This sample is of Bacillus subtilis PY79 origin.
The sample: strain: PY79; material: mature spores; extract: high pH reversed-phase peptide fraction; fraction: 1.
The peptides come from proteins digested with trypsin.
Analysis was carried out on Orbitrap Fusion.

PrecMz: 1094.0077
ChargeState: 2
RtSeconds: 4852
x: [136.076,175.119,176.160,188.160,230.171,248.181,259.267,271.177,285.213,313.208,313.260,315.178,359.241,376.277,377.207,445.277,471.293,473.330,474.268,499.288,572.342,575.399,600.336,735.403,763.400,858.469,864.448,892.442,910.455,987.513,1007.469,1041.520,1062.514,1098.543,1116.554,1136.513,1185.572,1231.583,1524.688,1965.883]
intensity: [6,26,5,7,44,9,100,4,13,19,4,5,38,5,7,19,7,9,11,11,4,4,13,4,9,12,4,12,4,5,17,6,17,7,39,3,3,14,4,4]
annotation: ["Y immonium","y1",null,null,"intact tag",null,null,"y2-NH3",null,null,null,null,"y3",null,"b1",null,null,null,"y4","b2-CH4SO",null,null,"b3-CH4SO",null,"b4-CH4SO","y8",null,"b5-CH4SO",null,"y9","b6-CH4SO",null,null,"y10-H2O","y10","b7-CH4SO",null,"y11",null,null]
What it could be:
1. (+229.16)-M(+15.99)WTYEN(+0.98)EEAAIEDALR | 99%
Modifications: a TMT 6/10/11-plex tag on the N-terminus, oxidation on M1 and deamidation on N6
Molecular formula: C92[13C]4H144N21[15N]O34S
Calculated mass: 2186.0041 Da
Error: -1.5 ppm
Bond coverage: 8 of 15
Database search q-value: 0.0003
Protein: Leucine dehydrogenase (yqiT, P54531)
Neutral mass: 2186.001 Da